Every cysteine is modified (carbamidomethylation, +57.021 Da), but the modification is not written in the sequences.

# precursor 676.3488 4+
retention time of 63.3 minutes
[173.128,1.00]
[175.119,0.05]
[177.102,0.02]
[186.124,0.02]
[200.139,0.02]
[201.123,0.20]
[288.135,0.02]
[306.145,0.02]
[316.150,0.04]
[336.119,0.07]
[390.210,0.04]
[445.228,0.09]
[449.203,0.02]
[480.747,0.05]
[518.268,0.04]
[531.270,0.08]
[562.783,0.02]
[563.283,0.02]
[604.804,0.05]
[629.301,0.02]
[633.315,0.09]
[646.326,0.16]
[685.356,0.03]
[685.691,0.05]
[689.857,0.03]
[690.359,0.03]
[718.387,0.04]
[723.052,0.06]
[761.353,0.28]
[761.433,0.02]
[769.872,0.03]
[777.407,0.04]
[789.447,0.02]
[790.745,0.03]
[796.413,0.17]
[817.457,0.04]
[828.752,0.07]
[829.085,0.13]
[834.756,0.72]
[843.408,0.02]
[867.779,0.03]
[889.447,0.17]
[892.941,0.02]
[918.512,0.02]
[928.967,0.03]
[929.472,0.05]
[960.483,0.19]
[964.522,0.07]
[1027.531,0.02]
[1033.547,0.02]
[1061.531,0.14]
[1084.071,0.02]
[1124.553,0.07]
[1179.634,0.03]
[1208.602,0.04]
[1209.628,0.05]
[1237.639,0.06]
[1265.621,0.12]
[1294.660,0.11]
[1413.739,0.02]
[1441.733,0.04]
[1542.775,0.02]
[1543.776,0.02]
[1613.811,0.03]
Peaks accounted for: 173.128 = a2, 175.119 = y1, 200.139 = int(AK), 201.123 = b2, 288.135 = int(GFT-H2O), 306.145 = int(GFT), 316.150 = b3, 336.119 = int(DGY), 390.210 = y3, 445.228 = y7++, 449.203 = int(DGYL), 480.747 = y8++, 518.268 = y4, 531.270 = y9++, 604.804 = y10++, 629.301 = y5-NH3, 633.315 = y11++, 646.326 = y5, 685.356 = y17+++, 685.691 = y17+++ isotope, 689.857 = y12++, 690.359 = y12++ isotope, 723.052 = y18+++, 761.353 = y6, 769.872 = y13++, 777.407 = y19+++, 796.413 = y20+++, 834.756 = y21+++, 843.408 = y14++, 867.779 = y22+++, 889.447 = y7, 892.941 = y15++, 918.512 = b8, 960.483 = y8, 1027.531 = y17++, 1061.531 = y9, 1084.071 = y18++, 1208.602 = y10, 1265.621 = y11
ID: TVDGYLLRVFCIGFTAKDQQSQR [confident, 99%]
Mods: only the fixed ones | Formula: C119H188N34O36S | Error: +0.5 ppm | Explained intensity: 80% | Cleavages seen: 20 of 22 | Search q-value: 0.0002 | Organism: Drosophila melanogaster | Neutral mass: 2701.366 Da

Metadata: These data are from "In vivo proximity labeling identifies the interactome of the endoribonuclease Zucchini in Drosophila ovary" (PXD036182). Organism of origin: Drosophila melanogaster. Conditions of this sample: material: ovary; extract: streptavidin-enriched biotinylated peptides. The digesting enzyme was trypsin. Mass spectrometer Orbitrap Eclipse, fragmentation HCD.